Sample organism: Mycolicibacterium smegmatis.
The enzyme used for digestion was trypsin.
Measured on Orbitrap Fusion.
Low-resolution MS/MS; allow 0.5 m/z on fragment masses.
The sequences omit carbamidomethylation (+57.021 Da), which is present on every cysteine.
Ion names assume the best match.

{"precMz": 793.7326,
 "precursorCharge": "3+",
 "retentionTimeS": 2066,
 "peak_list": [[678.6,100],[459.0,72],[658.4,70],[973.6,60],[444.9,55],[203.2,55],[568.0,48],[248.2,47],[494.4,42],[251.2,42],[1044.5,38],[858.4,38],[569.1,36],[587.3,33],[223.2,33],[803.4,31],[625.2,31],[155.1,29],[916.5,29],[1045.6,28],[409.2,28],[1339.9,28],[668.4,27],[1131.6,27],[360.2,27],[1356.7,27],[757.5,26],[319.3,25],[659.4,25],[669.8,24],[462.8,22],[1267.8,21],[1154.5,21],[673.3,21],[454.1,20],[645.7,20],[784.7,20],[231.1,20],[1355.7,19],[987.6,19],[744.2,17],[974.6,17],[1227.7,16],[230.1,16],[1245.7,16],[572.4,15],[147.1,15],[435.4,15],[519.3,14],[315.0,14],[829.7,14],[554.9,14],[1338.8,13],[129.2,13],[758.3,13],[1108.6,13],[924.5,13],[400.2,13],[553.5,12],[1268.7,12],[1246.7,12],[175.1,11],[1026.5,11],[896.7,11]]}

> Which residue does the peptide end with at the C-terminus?
Arginine, written R.

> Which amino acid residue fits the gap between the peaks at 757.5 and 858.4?
The gap amounts to 100.9; the matching residue is threonine (T) at residue mass 101.0.

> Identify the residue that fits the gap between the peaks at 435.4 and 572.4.
Subtraction gives 137.0, which matches the residue mass of histidine (H) (137.1).

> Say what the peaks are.
y1 175.1 | a2 223.2 | y4^2 230.1 | b2 251.2 | y3 360.2 | b8^2 409.2 | b4 435.4 | b9^2 459.0 | b10^2 494.4 | b11^2 568.0 | b5 572.4 | y5 587.3 | b12^2 625.2 | y6 658.4 | y6 M+1 659.4 | b13^2 668.4 | b6 673.3 | y7 757.5 | y7 M+1 758.3 | y8 858.4 | b9 916.5 | y9 973.6 | y9 M+1 974.6 | b10 987.6 | y10-H2O 1026.5 | y10 1044.5 | y10 M+1 1045.6 | y11 1131.6 | y12 1245.7 | y12 M+1 1246.7

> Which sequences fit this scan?
HLLAHTSGVAM(ox)NSADTVAQVGQR
ID confidence: 99%

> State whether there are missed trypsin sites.
Zero missed sites.